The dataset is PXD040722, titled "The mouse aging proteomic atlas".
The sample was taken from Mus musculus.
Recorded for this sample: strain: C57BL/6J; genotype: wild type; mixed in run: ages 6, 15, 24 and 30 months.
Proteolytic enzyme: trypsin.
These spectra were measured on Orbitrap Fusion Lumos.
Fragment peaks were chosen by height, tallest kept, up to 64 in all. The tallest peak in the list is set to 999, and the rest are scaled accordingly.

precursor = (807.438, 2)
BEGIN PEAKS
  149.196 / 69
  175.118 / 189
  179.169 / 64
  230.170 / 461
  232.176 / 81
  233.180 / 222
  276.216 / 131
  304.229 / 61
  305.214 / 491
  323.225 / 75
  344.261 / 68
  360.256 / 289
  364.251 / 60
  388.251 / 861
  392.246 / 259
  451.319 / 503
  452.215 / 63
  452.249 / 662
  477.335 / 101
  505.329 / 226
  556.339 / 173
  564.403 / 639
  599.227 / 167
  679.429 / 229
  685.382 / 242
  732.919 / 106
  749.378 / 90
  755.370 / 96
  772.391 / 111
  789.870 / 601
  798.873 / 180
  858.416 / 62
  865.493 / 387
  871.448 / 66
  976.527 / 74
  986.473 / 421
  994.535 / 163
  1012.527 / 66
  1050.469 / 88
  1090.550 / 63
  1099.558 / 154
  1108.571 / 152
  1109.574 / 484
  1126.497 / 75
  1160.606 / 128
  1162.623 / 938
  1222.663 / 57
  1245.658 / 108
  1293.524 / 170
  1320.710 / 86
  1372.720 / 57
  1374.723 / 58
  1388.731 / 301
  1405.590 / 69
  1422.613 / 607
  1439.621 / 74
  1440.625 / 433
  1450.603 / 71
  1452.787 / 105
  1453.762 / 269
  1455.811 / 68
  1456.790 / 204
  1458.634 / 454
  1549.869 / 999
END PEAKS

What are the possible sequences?
[+304.2071]-M[+15.9949]PAEGEDLK[+304.2071]
How sure: near certain

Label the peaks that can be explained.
[(305.214, "intact tag"), (451.319, "y1+"), (452.249, "b1+"), (556.339, "b3-CH4SO+"), (564.403, "y2+"), (599.227, "int PAEGED"), (679.429, "y3+"), (685.382, "b4-CH4SO+"), (749.378, "b4+"), (865.493, "y5+"), (871.448, "b6-CH4SO+"), (976.527, "y6-H2O+"), (986.473, "b7-CH4SO+"), (994.535, "y6+"), (1050.469, "b7+"), (1099.558, "b8-CH4SO+"), (1162.623, "y8+")]